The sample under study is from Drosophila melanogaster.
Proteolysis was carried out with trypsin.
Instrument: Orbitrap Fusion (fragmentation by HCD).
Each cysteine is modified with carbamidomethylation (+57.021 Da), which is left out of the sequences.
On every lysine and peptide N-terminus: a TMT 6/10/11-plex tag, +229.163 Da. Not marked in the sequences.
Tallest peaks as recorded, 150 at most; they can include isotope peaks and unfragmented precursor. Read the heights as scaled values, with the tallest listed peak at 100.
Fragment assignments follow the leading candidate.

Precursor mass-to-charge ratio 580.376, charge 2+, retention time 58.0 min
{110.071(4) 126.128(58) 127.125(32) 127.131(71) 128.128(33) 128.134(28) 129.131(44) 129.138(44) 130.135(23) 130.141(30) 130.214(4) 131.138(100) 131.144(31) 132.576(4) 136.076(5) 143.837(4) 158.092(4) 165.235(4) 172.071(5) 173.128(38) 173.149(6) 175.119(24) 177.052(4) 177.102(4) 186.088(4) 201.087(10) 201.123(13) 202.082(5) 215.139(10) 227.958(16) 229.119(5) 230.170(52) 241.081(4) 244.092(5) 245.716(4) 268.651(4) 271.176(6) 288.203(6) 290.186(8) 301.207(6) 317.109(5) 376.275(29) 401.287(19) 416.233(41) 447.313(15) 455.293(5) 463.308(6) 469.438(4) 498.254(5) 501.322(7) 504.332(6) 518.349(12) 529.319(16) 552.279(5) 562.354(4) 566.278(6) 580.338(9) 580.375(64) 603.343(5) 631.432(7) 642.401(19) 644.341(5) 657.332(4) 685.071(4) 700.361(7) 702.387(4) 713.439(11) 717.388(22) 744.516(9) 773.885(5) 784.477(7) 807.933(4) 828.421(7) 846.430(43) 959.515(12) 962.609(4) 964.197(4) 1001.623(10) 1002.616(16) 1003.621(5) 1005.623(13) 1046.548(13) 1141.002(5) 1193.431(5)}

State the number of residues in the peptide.
Length: 7 residues.

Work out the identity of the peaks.
376.275 y1 | 447.313 y2 | 518.349 y3 | 631.432 y4 | 744.516 y5 | 301.207 b1 | 416.233 b2 | 529.319 b3 | 642.401 b4 | 713.439 b5 | 784.477 b6 | 501.322 a3 | 580.375 precursor(2+) | 230.170 cleaved tag | 126.128 reporter ion | 127.125 reporter ion | 127.131 reporter ion | 128.128 reporter ion | 128.134 reporter ion | 129.131 reporter ion | 129.138 reporter ion | 130.135 reporter ion | 130.141 reporter ion | 131.138 reporter ion | 131.144 reporter ion

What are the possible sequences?
ADLLAAK
Chance of being right: 90%
Other possibilities: ADILAAK [10%]
I/L variants: identical fragment masses.

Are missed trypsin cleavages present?
None.

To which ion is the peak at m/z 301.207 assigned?
m/z: 301.207 | Ion: b1 | Description: the first residue (A), charge 1+

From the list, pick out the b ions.
b1, b2, b3, b4, b5 and b6.

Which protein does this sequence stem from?
non-specific serine/threonine protein kinase (sti, M9PI41), residues 793 to 799 (not unique: other genes encoding it, 3).